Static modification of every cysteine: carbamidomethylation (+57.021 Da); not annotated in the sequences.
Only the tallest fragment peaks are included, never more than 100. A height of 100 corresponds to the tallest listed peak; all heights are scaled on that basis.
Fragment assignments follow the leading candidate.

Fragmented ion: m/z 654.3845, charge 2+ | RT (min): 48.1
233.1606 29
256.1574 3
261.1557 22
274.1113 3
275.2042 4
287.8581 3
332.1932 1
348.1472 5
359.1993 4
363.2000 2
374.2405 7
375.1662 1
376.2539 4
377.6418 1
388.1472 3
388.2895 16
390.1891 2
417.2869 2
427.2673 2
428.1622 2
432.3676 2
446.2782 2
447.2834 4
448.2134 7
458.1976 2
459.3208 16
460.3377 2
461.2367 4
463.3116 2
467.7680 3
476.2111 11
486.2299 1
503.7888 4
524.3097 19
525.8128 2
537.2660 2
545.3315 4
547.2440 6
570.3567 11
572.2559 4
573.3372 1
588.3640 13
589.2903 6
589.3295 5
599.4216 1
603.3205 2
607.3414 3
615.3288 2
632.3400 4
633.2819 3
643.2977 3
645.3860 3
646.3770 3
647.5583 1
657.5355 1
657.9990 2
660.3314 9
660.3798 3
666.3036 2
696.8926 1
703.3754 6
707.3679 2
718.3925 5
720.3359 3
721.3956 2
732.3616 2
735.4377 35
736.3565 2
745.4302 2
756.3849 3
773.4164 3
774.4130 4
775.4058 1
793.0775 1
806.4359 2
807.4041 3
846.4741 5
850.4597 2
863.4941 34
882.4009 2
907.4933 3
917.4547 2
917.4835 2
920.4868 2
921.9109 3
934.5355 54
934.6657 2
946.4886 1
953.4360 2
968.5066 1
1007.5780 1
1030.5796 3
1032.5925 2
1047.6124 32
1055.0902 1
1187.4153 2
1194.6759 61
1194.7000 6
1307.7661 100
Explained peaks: y_2 275.2042, y_3 388.2895, y_4 459.3208, y_5 588.3640, y_6 735.4377, y_7 863.4941, y_8 934.5355, y_8(2+) 467.7680, y_9 1047.6124, y_9(2+) 524.3097, y_10 1194.7000, b_2 261.1557, b_3 374.2405, b_5 573.3372, b_8 920.4868, y_5-H2O 570.3567, y_7-NH3 846.4741, y_9-NH3 1030.5796, y_10-NH3(2+) 589.3295, b_4-H2O 427.2673, b_6-NH3 703.3754, a_2 233.1606, parent-H2O(2+) 645.3860, parent 1307.7661, int(FLA) 332.1932, int(FEAI) 461.2367, int(AQFE) 476.2111
Candidates, best first:
1. IFLAQFEAIKK, 0.99
Elemental formula: C64H102N14O15 | Mass error: -8.0 ppm | Explained intensity: 64% | Backbone bonds with an ion: 9 of 10 | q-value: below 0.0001 | Neutral mass: 1306.754 Da | Residues whose order the peaks leave open: none

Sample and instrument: Enzymatic digestion was performed using trypsin.